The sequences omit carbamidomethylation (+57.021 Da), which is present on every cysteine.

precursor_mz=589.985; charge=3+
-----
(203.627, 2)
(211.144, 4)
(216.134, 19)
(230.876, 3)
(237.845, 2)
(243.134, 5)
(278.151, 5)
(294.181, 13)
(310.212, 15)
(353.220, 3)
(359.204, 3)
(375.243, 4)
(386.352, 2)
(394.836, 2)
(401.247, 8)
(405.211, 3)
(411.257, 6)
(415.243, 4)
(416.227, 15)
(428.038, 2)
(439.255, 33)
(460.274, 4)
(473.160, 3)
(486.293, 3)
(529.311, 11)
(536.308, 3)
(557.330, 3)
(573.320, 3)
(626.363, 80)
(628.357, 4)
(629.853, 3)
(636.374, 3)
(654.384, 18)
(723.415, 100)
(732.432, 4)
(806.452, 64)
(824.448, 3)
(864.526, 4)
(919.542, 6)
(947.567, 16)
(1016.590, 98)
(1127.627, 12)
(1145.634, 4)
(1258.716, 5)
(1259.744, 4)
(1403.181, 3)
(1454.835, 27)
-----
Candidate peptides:
  SKPVLEPLT[+79.9663]PPLGSPR	99%
Bond coverage: 8 of 15
Precursor neutral mass: 1766.933 Da
Fragment assignments: PL internal 211.144, b(2) 216.134, LE internal 243.134, PVL internal 310.212, y(3) 359.204, y(4) 416.227, PVLE internal 439.255, y(9)-H3PO4++ 460.274, y(5) 529.311, PVLEP internal 536.308, prec-H3PO4+++ 557.330, y(11)-H3PO4++ 573.320, y(6) 626.363, b(6)-H2O 636.374, b(6) 654.384, y(7) 723.415, y(8)-H3PO4 806.452, b(8) 864.526, y(9)-H3PO4 919.542, b(9)-H3PO4 947.567, y(10)-H3PO4 1016.590, y(11)-H3PO4 1145.634, y(12)-H3PO4 1258.716, y(14)-H3PO4 1454.835

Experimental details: Sample origin: Homo sapiens. Protease: trypsin. Spectrometer: Q Exactive HF-X. Multiply charged fragments may be listed at their singly charged m/z, since the data were charge-deconvoluted.